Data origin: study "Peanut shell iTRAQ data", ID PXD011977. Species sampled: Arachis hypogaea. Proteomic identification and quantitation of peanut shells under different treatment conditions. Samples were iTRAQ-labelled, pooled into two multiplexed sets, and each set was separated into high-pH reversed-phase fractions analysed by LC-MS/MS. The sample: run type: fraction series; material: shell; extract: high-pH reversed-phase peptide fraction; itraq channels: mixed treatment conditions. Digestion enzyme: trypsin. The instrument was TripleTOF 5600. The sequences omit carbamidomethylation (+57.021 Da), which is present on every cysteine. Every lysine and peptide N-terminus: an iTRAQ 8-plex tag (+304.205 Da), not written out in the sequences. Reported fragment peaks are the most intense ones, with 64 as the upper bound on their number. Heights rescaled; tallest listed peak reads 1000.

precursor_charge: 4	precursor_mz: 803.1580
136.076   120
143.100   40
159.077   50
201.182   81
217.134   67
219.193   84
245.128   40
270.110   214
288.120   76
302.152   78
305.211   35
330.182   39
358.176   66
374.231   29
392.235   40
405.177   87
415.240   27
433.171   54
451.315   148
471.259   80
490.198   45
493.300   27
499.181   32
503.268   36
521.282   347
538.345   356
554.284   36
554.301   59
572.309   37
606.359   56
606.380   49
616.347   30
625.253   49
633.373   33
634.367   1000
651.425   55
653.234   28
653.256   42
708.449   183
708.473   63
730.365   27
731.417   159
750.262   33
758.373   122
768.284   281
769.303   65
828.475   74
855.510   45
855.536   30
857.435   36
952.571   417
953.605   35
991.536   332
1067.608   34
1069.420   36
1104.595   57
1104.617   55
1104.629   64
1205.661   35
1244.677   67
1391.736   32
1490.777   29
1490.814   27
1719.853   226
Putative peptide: SEIPPYLTGEVPGDYGYDPFGLSK
Reliability: confident, 99%
Next best: none in contention
Monoisotopic mass: 3208.6430 Da | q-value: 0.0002 | Neutral mass: 3208.603 Da
What each peak is:
136.076   120 immonium Y
143.100   40 unknown
159.077   50 int TG
201.182   81 unknown
217.134   67 int PF-CO
219.193   84 unknown
245.128   40 int PF
270.110   214 unknown
288.120   76 unknown
302.152   78 unknown
305.211   35 intact tag
330.182   39 unknown
358.176   66 int PPY
374.231   29 unknown
392.235   40 b1
405.177   87 unknown
415.240   27 unknown
433.171   54 int PGDY
451.315   148 y1
471.259   80 int IPPY
490.198   45 unknown
493.300   27 a2
499.181   32 int DYGY
503.268   36 b2-H2O
521.282   347 b2
538.345   356 y2
554.284   36 unknown
554.301   59 unknown
572.309   37 unknown
606.359   56 unknown
606.380   49 a3
616.347   30 b3-H2O
625.253   49 unknown
633.373   33 unknown
634.367   1000 b3
651.425   55 y3
653.234   28 unknown
653.256   42 int PGDYGY
708.449   183 y4
708.473   63 unknown
730.365   27 unknown
731.417   159 b4
750.262   33 unknown
758.373   122 unknown
768.284   281 unknown
769.303   65 unknown
828.475   74 b5
855.510   45 unknown
855.536   30 y5
857.435   36 unknown
952.571   417 y6
953.605   35 unknown
991.536   332 b6
1067.608   34 y7
1069.420   36 unknown
1104.595   57 unknown
1104.617   55 unknown
1104.629   64 b7
1205.661   35 b8
1244.677   67 b9-H2O
1391.736   32 b10
1490.777   29 unknown
1490.814   27 b11
1719.853   226 y13